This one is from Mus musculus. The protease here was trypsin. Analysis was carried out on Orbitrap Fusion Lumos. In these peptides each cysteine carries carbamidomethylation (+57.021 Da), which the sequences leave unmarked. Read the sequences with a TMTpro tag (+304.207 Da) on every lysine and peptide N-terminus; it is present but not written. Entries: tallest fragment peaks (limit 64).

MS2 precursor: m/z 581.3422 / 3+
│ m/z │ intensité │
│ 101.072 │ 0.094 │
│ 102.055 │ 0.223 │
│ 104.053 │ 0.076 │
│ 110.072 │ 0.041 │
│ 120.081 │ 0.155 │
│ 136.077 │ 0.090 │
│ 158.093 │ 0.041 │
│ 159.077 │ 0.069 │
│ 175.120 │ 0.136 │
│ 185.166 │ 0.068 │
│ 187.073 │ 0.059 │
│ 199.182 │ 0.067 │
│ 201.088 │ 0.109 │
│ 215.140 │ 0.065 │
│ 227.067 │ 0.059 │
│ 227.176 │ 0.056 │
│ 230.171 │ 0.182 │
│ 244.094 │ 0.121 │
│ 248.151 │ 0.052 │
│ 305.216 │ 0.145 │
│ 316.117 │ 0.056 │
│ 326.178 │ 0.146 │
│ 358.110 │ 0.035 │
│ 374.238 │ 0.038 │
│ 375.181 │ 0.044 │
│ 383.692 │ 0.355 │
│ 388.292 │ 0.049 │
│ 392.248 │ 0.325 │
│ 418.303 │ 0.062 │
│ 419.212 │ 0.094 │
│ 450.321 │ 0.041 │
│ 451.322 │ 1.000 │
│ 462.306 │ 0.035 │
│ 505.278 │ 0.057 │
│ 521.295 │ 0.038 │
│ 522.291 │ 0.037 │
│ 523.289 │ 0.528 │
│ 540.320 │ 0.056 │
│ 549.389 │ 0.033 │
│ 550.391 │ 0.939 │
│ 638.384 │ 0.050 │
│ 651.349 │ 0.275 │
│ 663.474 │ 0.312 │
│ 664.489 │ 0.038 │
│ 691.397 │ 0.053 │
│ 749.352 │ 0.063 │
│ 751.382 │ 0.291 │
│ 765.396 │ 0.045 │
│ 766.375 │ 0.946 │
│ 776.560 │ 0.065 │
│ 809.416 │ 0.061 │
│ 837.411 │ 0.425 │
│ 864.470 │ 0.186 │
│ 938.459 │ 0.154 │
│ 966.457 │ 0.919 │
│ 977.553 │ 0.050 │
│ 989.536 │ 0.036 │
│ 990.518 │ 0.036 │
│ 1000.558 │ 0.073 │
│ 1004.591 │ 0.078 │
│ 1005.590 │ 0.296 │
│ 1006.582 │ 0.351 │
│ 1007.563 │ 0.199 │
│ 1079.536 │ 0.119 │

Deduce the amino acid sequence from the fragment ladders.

The precursor is at m/z 581.3422, its charge is 3+, and its neutral mass is 1741.005 Da.

From the C-terminus, the y series, with water plus one proton (19.018) as its origin:
y1 451.322: +432.304 = K(+304.21)
y2 550.391: +99.069 = V
y3 663.474: +113.083 = L/I
y4 776.560: +113.086 = L/I
Step from the last y ion to MH+: 965.45 = residues left unassigned

Series: b; read from: N-terminus; start: a proton (1.007):
b1 392.248: +391.241 = S with the terminal +304.21
b2 523.289: +131.041 = M
b3 651.349: +128.060 = Q
b4 766.375: +115.026 = D
b5 837.411: +71.036 = A
b6 966.457: +129.046 = E
b7 1079.536: +113.079 = L/I
Delta (MH+ - H2O - last b): 644.47 = residues left unassigned

It matches SMQDAELLVK, which is 1740.994 Da by calculation. The mass differences alone cannot distinguish L from I.

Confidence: 0.99
Peak identities: imm Q (101.072); imm E (102.055); imm M (104.053); internal DA-CO (159.077); internal DA (187.073); internal LL-CO (199.182); internal AE (201.088); internal LL (227.176); internal QD (244.094); whole tag (305.216); internal DAE (316.117); b1 (392.248); y1 (451.322); b2-H2O (505.278); b2 (523.289); y2 (550.391); b3 (651.349); y3 (663.474); b4-NH3 (749.352); b4 (766.375); y4 (776.560); a5 (809.416); b5 (837.411); a6 (938.459); b6 (966.457); b7 (1079.536)